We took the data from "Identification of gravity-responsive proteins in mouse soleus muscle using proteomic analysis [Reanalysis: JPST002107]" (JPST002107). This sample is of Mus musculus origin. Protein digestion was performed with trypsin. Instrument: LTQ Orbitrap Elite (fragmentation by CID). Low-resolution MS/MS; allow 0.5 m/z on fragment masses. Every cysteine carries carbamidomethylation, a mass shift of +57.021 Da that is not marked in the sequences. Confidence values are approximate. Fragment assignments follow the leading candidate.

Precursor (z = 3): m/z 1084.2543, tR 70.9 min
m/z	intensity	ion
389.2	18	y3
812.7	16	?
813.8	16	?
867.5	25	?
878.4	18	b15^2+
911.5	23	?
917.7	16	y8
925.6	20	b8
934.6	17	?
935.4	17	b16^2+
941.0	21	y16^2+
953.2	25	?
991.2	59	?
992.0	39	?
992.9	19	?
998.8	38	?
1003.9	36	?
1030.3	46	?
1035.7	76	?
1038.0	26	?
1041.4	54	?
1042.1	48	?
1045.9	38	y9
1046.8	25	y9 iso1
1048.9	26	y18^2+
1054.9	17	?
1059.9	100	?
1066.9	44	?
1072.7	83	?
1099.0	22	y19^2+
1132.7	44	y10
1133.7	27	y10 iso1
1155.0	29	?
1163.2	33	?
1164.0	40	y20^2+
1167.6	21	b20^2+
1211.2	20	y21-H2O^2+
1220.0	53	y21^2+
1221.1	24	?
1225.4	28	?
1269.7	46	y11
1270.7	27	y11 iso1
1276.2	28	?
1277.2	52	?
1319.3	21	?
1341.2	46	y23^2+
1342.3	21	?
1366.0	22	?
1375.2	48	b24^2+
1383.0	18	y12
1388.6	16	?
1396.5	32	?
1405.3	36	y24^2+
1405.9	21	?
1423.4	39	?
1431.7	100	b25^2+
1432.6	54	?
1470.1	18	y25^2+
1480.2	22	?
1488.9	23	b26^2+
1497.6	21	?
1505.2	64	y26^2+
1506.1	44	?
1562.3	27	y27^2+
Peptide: KLAEQELIETSERVQ[Deamidated]LLHSQNTSLINQK
Match probability: 0.55
Other contenders: KLAEQELIETSERVQLLHSQ[Deamidated]NTSLINQK [0.20]
The peaks do not settle the modification site.
Measured neutral mass: 3249.741 Da